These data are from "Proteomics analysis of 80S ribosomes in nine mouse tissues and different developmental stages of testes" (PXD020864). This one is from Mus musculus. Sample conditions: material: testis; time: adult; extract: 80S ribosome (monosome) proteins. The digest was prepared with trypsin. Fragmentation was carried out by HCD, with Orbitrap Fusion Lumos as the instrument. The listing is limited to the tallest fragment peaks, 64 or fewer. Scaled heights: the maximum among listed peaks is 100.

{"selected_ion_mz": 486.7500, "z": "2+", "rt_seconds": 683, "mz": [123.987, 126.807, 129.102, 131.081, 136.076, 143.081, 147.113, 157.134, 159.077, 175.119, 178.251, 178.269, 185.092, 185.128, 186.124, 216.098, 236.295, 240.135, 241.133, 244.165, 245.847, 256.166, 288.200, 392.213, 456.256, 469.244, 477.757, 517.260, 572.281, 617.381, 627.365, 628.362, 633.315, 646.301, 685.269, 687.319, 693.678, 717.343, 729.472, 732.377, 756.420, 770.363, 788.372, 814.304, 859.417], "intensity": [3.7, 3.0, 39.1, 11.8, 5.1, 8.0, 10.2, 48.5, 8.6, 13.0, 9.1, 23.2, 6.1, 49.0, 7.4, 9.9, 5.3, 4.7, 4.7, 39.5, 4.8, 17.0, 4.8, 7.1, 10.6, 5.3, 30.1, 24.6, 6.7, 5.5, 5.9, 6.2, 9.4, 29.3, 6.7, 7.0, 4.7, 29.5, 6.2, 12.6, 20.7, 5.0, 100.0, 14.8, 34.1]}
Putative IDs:
1. LAAAEGSEPK [0.90]
PTMs: none
Molecular formula: C41H69N11O16
Theoretical neutral mass: 971.4924 Da
Precursor error: -7.1 ppm
Matched intensity: 60%
Backbone bonds with an ion: 7 of 9
Neutral mass: 971.485 Da
Stretches of unproven order: G6-E8
Fragment ions:
m/z 788.37: y8
m/z 185.13: b2
m/z 157.13: a2
m/z 244.17: y2
m/z 129.10: y1-H2O
m/z 859.42: y9
m/z 717.34: y7
m/z 646.30: y6
m/z 517.26: y5
m/z 256.17: b3
m/z 147.11: y1
m/z 143.08: int(AA)
m/z 770.36: y8-H2O